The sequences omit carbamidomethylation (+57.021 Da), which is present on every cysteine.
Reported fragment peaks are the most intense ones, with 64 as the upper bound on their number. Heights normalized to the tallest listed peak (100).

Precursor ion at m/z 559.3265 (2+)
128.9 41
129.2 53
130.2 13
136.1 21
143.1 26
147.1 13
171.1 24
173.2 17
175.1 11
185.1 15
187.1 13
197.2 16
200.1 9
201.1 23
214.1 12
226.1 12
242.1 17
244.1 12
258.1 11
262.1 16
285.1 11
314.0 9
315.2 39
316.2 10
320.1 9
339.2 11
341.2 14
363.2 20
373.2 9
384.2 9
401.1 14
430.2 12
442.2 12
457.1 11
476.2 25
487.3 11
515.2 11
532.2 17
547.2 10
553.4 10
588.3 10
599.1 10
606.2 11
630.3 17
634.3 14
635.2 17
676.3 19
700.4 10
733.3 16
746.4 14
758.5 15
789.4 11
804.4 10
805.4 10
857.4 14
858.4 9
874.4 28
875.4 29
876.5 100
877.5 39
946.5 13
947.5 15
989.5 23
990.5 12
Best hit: KISLAELSEK
Certainty: 99%
Could also be: none
Calculated monoisotopic mass: 1116.6390 Da; Share of listed intensity explained: 34%; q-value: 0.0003; Protein match: Tetratricopeptide TPR_2 (Tery_0626, Q118K6); Residues: 2016-2025; Taxon: Trichodesmium erythraeum; Measured neutral mass: 1116.638 Da
Assignments:
  129.2 y1-H2O
  147.1 y1
  214.1 a2
  242.1 b2
  258.1 y2-H2O
  363.2 y3
  442.2 b4
  476.2 y4
  588.3 y5-NH3
  676.3 y6
  789.4 y7
  876.5 y8
  877.5 y8+i
  989.5 y9
  990.5 y9+i

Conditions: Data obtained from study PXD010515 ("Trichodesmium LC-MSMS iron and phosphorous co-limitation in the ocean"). The sample analysed here came from Trichodesmium erythraeum IMS101. Recorded for this sample: strain: IMS101. The peptides come from proteins digested with trypsin. Run on Orbitrap Fusion. The fragment scans are low resolution (about ±0.5 m/z).